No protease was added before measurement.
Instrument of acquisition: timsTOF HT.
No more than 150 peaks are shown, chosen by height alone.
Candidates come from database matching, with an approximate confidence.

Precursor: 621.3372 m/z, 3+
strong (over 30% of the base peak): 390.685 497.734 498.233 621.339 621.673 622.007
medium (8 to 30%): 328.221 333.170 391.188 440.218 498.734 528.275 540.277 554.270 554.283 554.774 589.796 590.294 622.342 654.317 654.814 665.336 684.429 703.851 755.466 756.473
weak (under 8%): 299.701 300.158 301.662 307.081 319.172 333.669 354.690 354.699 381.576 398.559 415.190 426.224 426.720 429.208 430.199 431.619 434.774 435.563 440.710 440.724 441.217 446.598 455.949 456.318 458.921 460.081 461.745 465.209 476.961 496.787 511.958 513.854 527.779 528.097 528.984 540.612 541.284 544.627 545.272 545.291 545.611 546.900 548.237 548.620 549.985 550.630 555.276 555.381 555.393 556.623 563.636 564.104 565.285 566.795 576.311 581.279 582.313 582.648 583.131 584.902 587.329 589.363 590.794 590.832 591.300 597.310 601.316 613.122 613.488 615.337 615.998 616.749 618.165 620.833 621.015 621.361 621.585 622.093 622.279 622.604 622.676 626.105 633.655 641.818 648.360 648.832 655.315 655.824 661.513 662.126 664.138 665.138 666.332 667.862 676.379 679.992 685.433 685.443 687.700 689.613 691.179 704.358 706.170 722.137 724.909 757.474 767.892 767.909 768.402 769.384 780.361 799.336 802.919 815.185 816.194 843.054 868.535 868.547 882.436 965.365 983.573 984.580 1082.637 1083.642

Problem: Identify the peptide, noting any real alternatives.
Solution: (ac)-SRELHDVDLAEVKPLV [99%]

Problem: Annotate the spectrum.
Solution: 328.221 [y3]; 333.170 [b5 2+]; 333.669 [b5 2+ iso1]; 390.685 [b6 2+]; 391.188 [b6 2+ iso1]; 415.190 [b3]; 434.774 [y8 2+]; 440.218 [b7 2+]; 440.724 [b7 2+ iso1]; 456.318 [y4]; 497.734 [b8 2+]; 498.233 [b8 2+ iso1]; 498.734 [b8 2+ iso2]; 528.275 [b4]; 545.272 [b9-H2O 2+]; 554.270 [b9 2+]; 554.774 [b9 2+ iso1]; 555.276 [b9 2+ iso2]; 555.381 [y5]; 581.279 [b10-NH3 2+]; 589.796 [b10 2+]; 590.294 [b10 2+ iso1]; 590.794 [b10 2+ iso2]; 590.832 [y11-NH3 2+]; 591.300 [b10 2+ iso3]; 615.337 [prec-H2O 3+]; 621.339 [prec 3+]; 621.673 [prec 3+ iso1]; 622.007 [prec 3+ iso2]; 622.342 [prec 3+ iso3]; 654.317 [b11 2+]; 654.814 [b11 2+ iso1]; 655.315 [b11 2+ iso2]; 665.336 [b5]; 667.862 [y12 2+]; 684.429 [y6]; 685.433 [y6 iso1]; 703.851 [b12 2+]; 704.358 [b12 2+ iso1]; 755.466 [y7]; 756.473 [y7 iso1]; 757.474 [y7 iso2]; 767.892 [b13 2+]; 780.361 [b6]; 868.547 [y8]; 983.573 [y9]; 984.580 [y9 iso1]; 1082.637 [y10]; 1083.642 [y10 iso1]

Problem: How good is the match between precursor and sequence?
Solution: Theoretical m/z = 621.3388, thus error = -2.6 ppm.

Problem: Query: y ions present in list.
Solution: y3, y4, y5, y6, y7, y8, y9, y10 and y12.

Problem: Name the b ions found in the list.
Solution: b3, b4, b5, b6, b7, b8, b9, b10, b11, b12 and b13.

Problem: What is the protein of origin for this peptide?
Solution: Protein NDRG1 (Ndrg1, Q62433), residues 2 to 17.